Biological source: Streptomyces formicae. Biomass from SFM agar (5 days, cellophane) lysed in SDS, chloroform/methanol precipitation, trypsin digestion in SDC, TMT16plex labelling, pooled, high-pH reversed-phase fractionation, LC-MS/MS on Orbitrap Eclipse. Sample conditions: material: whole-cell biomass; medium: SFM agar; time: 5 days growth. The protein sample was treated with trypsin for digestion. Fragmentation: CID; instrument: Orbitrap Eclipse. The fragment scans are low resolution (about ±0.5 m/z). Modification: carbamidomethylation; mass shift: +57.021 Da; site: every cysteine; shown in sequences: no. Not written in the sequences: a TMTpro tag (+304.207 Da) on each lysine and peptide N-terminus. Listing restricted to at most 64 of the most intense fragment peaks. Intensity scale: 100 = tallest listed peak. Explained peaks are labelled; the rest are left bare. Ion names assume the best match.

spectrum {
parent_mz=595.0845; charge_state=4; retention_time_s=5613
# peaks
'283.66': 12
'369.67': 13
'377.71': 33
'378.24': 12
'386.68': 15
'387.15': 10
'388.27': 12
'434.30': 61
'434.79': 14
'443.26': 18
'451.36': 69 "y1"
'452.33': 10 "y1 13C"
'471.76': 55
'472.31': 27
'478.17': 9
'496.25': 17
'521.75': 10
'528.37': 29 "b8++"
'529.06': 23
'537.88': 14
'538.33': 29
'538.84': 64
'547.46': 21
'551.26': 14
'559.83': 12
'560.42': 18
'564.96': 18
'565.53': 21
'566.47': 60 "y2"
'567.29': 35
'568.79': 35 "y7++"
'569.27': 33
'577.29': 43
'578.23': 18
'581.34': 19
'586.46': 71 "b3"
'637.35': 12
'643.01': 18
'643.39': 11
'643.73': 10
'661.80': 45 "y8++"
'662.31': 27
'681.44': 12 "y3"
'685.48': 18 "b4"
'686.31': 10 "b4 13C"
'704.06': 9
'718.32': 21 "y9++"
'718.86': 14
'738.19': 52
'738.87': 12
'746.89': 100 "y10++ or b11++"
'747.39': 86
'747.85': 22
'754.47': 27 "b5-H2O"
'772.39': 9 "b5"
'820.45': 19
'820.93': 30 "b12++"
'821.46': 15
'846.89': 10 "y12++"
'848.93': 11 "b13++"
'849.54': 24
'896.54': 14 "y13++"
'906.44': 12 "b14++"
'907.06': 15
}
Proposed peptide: LPAVSLGLWHNFGDDK, probability 0.99
Modifications: only the fixed ones
Chemical formula: C98[13C]14H171N23[15N]4O29
Precursor mass error: +0.1 ppm
Backbone bonds with an ion: 10 of 15
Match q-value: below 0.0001
Organism: Streptomyces formicae
Order taken from the database: L1-A3, L6-G7, H10-F12